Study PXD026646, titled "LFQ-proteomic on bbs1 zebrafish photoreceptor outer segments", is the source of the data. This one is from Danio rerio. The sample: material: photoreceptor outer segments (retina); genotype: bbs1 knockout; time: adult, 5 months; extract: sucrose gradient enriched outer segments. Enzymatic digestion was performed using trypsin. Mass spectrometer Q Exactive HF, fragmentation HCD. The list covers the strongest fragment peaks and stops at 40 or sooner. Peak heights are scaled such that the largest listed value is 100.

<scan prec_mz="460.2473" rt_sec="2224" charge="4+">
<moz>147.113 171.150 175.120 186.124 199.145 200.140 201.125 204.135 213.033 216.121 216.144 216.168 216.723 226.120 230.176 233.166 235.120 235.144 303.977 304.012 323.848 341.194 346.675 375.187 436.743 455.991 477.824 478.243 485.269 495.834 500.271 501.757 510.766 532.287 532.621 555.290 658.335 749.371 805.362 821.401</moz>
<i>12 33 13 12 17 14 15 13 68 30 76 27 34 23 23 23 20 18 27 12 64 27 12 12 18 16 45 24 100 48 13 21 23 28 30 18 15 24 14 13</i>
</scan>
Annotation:
147.113,y(1)
204.135,y(2)
341.194,y(3)
555.290,y(5)
346.675,y(6)++
749.371,y(7)
375.187,y(7)++
510.766,y(10)++
532.287,y(15)+++
478.243,b(4)
186.124,y(2)-H2O
501.757,y(10)-H2O++
226.120,b(2)-H2O
455.991,parent-NH3++++
532.621,y(15)+++ M+1
Best candidate: DKPHLNIGTIGHVDHGK - secure, 99%
PTMs: none | Mass error: +0.3 ppm | Backbone bonds with an ion: 9 of 16 | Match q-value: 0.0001 | Protein's organism: Danio rerio | Measured neutral mass: 1836.960 Da